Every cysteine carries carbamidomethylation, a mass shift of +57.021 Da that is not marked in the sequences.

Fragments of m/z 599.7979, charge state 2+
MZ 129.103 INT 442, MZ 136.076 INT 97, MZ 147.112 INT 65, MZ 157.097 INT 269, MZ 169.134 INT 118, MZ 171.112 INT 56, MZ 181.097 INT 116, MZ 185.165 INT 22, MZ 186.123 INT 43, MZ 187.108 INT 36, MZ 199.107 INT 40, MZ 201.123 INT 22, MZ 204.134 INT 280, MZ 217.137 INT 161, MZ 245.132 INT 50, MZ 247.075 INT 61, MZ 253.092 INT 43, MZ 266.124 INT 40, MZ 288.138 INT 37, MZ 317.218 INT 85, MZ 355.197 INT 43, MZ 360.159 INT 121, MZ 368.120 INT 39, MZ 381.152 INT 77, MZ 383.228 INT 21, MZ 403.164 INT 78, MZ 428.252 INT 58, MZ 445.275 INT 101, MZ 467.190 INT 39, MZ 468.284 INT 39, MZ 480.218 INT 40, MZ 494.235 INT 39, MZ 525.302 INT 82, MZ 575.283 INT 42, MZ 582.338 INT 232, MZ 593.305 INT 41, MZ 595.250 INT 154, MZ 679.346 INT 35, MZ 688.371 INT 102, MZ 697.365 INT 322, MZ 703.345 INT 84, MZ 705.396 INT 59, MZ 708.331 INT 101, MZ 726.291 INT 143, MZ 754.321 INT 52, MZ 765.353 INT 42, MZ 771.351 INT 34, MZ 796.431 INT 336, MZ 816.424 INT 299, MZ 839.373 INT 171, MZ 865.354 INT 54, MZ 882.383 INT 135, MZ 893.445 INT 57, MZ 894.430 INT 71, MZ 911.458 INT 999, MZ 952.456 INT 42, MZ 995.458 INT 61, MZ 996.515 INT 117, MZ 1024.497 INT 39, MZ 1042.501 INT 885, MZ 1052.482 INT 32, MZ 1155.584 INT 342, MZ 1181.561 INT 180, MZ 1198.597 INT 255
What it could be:
#1 [+43.0058]-LMDVDHQIGK 0.75
#2 another sequence or form 0.25
Observed mass: 1197.581 Da
Annotated peaks: y1 (147.112) | y2 (204.134) | y3 (317.218) | y4 (445.275) | y5 (582.338) | y6 (697.365) | y7 (796.431) | y8 (911.458) | y9 (1042.501) | b1 (157.097) | b2 (288.138) | b3 (403.164) | b6 (754.321) | b7 (882.383) | b8 (995.458) | b9 (1052.482) | y2-18 (186.123) | y2-17 (187.108) | y4-17 (428.252) | y6-18 (679.346) | y8-18 (893.445) | y8-17 (894.430) | y9-18 (1024.497) | b7-17 (865.354) | a1 (129.103) | precursor (1198.597) | internal-IG (171.112) | internal-MD (247.075) | internal-DH (253.092) | internal-HQ (266.124) | internal-DHQ (381.152) | internal-DVDH (467.190) | internal-VDHQ (480.218) | internal-DHQI (494.235)

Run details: The study covers Spodoptera frugiperda and Trichoplusia ni. Proteolysis was carried out with trypsin. Peaks come from MaxQuant's processed lists, in which most multiply charged fragments are given as 1+.